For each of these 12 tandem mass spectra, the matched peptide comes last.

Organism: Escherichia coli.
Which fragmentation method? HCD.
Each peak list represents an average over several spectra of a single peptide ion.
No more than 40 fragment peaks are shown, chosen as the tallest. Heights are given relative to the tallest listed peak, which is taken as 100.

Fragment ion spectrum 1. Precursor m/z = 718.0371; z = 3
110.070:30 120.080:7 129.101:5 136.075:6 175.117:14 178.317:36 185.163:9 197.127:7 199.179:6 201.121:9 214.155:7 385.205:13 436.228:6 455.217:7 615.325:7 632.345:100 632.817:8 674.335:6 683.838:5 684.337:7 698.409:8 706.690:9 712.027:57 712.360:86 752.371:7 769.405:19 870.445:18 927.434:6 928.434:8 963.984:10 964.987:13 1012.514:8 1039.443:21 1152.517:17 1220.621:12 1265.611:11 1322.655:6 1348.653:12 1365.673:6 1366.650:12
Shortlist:
1. QPAMLRDDEILTHPVFNR | 90%
Elemental formula: C94H150N28O28S | Intensity explained: 77% | Bond coverage: 8 of 17 | Protein: Glycine dehydrogenase (decarboxylating) (gcvP, P33195) | Order taken from the database: A3-D8, E9-L11, P14-V15, F16-N17
Ion assignments: 110.070 H immonium | 120.080 F immonium | 175.117 y1 | 197.127 PV internal | 385.205 y6++ | 436.228 y3 | 455.217 b8-H2O++ | 615.325 y5-NH3 | 632.345 y5 | 632.817 b11-H2O++ | 683.838 b12-NH3++ | 684.337 PAMLRD internal | 712.027 prec-H2O+++ | 712.360 prec-NH3+++ | 752.371 y6-NH3 | 769.405 y6 | 870.445 y7 | 927.434 b8 | 963.984 y16++ | 1012.514 y17++ | 1039.443 b9-NH3 | 1152.517 b10-NH3 | 1265.611 b11-NH3 | 1322.655 y11-H2O | 1365.673 b12-H2O | 1366.650 b12-NH3

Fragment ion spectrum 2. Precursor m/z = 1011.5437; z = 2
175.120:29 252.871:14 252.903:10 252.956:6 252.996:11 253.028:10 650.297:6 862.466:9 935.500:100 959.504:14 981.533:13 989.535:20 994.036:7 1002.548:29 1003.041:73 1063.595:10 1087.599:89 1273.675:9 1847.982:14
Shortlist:
1. Q(pyro)AVPTLRADKPLVGTGMER | 90%
Elemental formula: C87H148N26O27S | Intensity explained: 79% | Bond coverage: 5 of 18 | Protein: DNA-directed RNA polymerase subunit beta (rpoB, P0A8V2) | Order taken from the database: Q1-R7, A8-D9, P11-V13, G14-E18
Ion assignments: 175.120 y1 | 650.297 y6 | 935.500 b9 | 959.504 y9 | 1002.548 prec-H2O++ | 1003.041 prec-NH3++ | 1063.595 b10 | 1087.599 y10 | 1273.675 y12 | 1847.982 b18

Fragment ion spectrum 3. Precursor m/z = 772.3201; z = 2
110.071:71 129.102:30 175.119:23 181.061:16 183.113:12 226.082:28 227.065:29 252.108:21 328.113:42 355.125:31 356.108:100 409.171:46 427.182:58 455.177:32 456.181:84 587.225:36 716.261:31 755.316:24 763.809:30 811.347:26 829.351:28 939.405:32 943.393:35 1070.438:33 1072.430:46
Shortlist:
1. QN(deam)EVENLEMHNEG | 99%
Elemental formula: C61H94N18O27S | Intensity explained: 73% | Bond coverage: 6 of 12 | Protein: Amidophosphoribosyltransferase (purF, P0AG16) | Order taken from the database: Q1-V4, H10-G13
Ion assignments: 110.071 H immonium | 226.082 b2-H2O | 227.065 b2-NH3 | 252.108 HN internal | 355.125 b3-H2O | 356.108 b3-NH3 | 455.177 b4-NH3 | 456.181 y4 | 587.225 y5 | 716.261 y6 | 763.809 prec-NH3++ | 811.347 b7-NH3 | 829.351 y7 | 939.405 b8-H2O | 943.393 y8 | 1070.438 b9-H2O | 1072.430 y9

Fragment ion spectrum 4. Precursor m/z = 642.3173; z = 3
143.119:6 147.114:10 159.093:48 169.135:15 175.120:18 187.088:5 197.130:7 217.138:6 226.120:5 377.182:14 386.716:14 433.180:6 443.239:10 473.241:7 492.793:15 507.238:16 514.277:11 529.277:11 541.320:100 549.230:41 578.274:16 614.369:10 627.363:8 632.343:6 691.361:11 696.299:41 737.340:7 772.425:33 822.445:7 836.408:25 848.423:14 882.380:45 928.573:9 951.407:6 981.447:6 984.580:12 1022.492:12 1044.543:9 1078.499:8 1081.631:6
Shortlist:
1. Q(pyro)FVHQGGVWMPGDEVKK | 90%
Elemental formula: C88H129N23O24S | Intensity explained: 23% | Bond coverage: 5 of 16 | Order taken from the database: Q1-G7, P11-K16
Ion assignments: 147.114 y1 | 159.093 W immonium | 386.716 y7++ | 737.340 b7 | 772.425 y7 | 836.408 b8 | 1022.492 b9

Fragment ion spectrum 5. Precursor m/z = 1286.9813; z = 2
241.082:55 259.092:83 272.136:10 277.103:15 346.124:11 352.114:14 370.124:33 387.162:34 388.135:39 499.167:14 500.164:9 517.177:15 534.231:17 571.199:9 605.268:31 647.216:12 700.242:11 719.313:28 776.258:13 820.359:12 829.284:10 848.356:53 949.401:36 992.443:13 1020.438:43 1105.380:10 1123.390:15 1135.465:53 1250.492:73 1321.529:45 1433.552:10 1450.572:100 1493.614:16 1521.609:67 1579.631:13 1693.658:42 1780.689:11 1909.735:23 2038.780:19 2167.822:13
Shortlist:
1. RDDFANETADDAEAGDSEEEEEE | 99%
Elemental formula: C100H145N27O53 | Intensity explained: 83% | Bond coverage: 19 of 22 | Protein: Small ribosomal subunit protein bS6 (rpsF, P02358) | Order taken from the database: R1-D2, G15-D16
Ion assignments: 259.092 y2-H2O | 272.136 b2 | 277.103 y2 | 346.124 SEE internal | 387.162 b3 | 388.135 y3-H2O | 517.177 y4-H2O | 534.231 b4 | 605.268 b5 | 719.313 b6 | 820.359 a7 | 848.356 b7 | 949.401 b8 | 992.443 a9 | 1020.438 b9 | 1105.380 y10-H2O | 1123.390 y10 | 1135.465 b10 | 1250.492 b11 | 1321.529 b12 | 1433.552 b13-NH3 | 1450.572 b13 | 1493.614 a14 | 1521.609 b14 | 1693.658 b16 | 1780.689 b17 | 1909.735 b18 | 2038.780 b19 | 2167.822 b20

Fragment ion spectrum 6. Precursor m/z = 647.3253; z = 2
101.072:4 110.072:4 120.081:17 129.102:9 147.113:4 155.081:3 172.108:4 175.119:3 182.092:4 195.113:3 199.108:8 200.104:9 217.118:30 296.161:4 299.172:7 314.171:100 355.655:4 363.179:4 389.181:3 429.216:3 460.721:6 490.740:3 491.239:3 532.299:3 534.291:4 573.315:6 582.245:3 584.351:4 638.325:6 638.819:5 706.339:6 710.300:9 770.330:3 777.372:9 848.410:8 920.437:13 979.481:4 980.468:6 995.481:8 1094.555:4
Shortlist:
1. QAVFAAGDGTASAK | 99%
Elemental formula: C55H88N16O20 | Intensity explained: 33% | Bond coverage: 7 of 13 | Order taken from the database: Q1-A2, G7-D8, G9-A13
Ion assignments: 101.072 a1 | 120.081 F immonium | 129.102 y1-H2O | 147.113 y1 | 172.108 a2 | 182.092 b2-H2O | 200.104 b2 | 299.172 b3 | 429.216 b4-NH3 | 534.291 y6 | 638.325 prec-H2O++ | 638.819 prec-NH3++ | 706.339 y8 | 777.372 y9 | 848.410 y10 | 995.481 y11 | 1094.555 y12

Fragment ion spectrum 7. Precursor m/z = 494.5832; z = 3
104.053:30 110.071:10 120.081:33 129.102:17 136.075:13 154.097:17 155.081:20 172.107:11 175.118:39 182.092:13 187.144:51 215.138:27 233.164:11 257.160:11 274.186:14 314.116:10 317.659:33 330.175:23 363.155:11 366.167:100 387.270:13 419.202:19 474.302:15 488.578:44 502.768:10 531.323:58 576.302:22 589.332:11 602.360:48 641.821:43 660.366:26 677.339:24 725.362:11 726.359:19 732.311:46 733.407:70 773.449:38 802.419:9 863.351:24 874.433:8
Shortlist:
1. QAMFRN(deam)MAGSLVR | 99%
Elemental formula: C62H104N20O18S2 | Intensity explained: 69% | Bond coverage: 12 of 12 | Protein: Large ribosomal subunit protein bL17 (rplQ, P0AG44) | Order taken from the database: none
Ion assignments: 104.053 M immonium | 120.081 F immonium | 172.107 a2 | 175.118 y1 | 182.092 b2-H2O | 257.160 y2-NH3 | 274.186 y2 | 314.116 b3-NH3 | 317.659 b5++ | 366.167 b6-H2O++ | 387.270 y3 | 419.202 FRN(deam) internal | 474.302 y4 | 488.578 prec-H2O+++ | 502.768 y9++ | 531.323 y5 | 576.302 y10++ | 602.360 y6 | 641.821 y11++ | 677.339 y12++ | 732.311 b6-NH3 | 733.407 y7 | 863.351 b7-NH3

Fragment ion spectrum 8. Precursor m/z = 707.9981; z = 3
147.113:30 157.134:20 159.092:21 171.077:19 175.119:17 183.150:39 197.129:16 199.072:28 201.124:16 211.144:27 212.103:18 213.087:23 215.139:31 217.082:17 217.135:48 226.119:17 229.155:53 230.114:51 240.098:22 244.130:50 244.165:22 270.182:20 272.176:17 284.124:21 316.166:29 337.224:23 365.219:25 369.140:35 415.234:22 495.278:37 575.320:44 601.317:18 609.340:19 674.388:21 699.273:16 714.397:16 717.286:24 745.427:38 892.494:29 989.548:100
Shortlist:
1. QQEMEAADTEPFAVWLEK | 90%
Elemental formula: C94H140N22O32S | Intensity explained: 44% | Bond coverage: 7 of 17 | Protein: Glutamate--cysteine ligase (gshA, P0A6W9) | Order taken from the database: Q1-A6, A7-E10, W15-E17
Ion assignments: 147.113 y1 | 159.092 W immonium | 240.098 b2-NH3 | 316.166 PFA internal | 369.140 b3-NH3 | 415.234 PFAV internal | 495.278 y8++ | 575.320 y4 | 601.317 y10-H2O++ | 674.388 y5 | 699.273 b6-H2O | 714.397 PFAVWL internal | 717.286 b6 | 745.427 y6 | 892.494 y7 | 989.548 y8

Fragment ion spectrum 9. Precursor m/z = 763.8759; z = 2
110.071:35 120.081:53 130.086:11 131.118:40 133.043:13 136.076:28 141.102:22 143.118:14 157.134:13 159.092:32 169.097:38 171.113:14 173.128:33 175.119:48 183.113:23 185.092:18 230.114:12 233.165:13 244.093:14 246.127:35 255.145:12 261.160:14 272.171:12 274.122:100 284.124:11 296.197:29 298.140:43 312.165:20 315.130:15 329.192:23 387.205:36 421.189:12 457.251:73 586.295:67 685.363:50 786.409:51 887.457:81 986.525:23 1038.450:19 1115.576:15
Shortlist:
1. QDPAEVTTVEGAGPR | 99%
Elemental formula: C63H103N19O25 | Intensity explained: 51% | Bond coverage: 11 of 14 | Protein: 6-phosphogluconolactonase (pgl, P52697) | Order taken from the database: Q1-D2, P3-A4, G11-A12
Ion assignments: 141.102 PA-CO internal | 169.097 PA internal | 175.119 y1 | 244.093 b2 | 255.145 y2-NH3 | 272.171 y2 | 284.124 DPA internal | 298.140 PAE internal | 312.165 y3-NH3 | 315.130 EGAG internal | 329.192 y3 | 457.251 y5 | 586.295 y6 | 685.363 y7 | 786.409 y8 | 887.457 y9 | 986.525 y10 | 1115.576 y11

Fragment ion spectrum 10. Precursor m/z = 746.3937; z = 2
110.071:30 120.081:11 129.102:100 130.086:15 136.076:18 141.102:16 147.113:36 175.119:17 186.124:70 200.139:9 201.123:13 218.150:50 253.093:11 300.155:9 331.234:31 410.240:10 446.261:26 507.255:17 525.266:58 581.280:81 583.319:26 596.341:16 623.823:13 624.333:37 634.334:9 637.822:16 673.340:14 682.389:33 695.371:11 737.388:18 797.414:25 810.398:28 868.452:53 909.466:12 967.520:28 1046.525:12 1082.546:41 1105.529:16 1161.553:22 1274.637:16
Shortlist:
1. Q(pyro)LGKDVADVHDIAK | 99%
Elemental formula: C65H106N18O22 | Intensity explained: 92% | Bond coverage: 11 of 13 | Protein: Flavodoxin 1 (fldA, P61949) | Order taken from the database: Q1-L2, G3-K4
Ion assignments: 110.071 H immonium | 129.102 y1-H2O | 130.086 y1-NH3 | 147.113 y1 | 186.124 GK internal | 200.139 y2-H2O | 201.123 y2-NH3 | 218.150 y2 | 253.093 HD internal | 300.155 DIA internal | 331.234 y3 | 410.240 b4 | 446.261 y4 | 507.255 b5-H2O | 525.266 b5 | 581.280 b11++ | 583.319 y5 | 596.341 a6 | 624.333 b6 | 634.334 y12++ | 637.822 b12++ | 673.340 b13++ | 682.389 y6 | 695.371 b7 | 737.388 prec-H2O++ | 797.414 y7 | 810.398 b8 | 868.452 y8 | 909.466 b9 | 967.520 y9 | 1046.525 b10 | 1082.546 y10 | 1161.553 b11 | 1274.637 b12

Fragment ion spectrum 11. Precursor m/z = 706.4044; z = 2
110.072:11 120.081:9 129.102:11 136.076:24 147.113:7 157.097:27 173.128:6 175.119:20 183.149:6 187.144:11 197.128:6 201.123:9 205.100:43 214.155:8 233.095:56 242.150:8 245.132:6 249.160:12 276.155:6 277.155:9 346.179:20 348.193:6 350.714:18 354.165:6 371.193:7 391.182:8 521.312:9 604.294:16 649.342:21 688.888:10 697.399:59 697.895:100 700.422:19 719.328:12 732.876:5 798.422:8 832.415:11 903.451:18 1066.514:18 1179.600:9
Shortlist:
1. QLELLDANAIRR | 90%
Elemental formula: C60H106N20O19 | Intensity explained: 39% | Bond coverage: 4 of 11 | Protein: Gamma-glutamylputrescine oxidoreductase (puuB, P37906) | Order taken from the database: Q1-L2, L4-D6, A7-R11
Ion assignments: 175.119 y1 | 214.155 a2 | 242.150 b2 | 350.714 y6++ | 354.165 b3-NH3 | 371.193 b3 | 521.312 y9++ | 697.399 prec-H2O++ | 697.895 prec-NH3++ | 700.422 y6 | 798.422 y7-NH3

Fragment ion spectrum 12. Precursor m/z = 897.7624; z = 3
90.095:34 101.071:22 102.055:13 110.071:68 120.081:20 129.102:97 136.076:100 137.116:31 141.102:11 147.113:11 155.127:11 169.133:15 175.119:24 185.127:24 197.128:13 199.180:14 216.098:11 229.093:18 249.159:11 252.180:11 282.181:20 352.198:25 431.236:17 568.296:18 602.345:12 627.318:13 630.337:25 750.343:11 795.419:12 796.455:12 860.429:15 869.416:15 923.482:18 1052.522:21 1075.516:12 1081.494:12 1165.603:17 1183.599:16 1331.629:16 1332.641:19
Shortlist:
1. RAASMITESQC(cam)YQLEQNLHQQR | 90%
Elemental formula: C110H179N37O38S2 | Intensity explained: 44% | Bond coverage: 10 of 21 | Protein: HTH-type transcriptional repressor RspR (rspR, P0ACM2) | Order taken from the database: R1-I6, T7-E8, S9-Q10, C11-Q13, N17-L18
Ion assignments: 101.071 Q immonium | 102.055 E immonium | 110.071 H immonium | 136.076 Y immonium | 175.119 y1 | 431.236 y3 | 568.296 y4 | 602.345 a6 | 630.337 b6 | 795.419 y6 | 860.429 b8 | 923.482 y7 | 1052.522 y8 | 1075.516 b10 | 1165.603 y9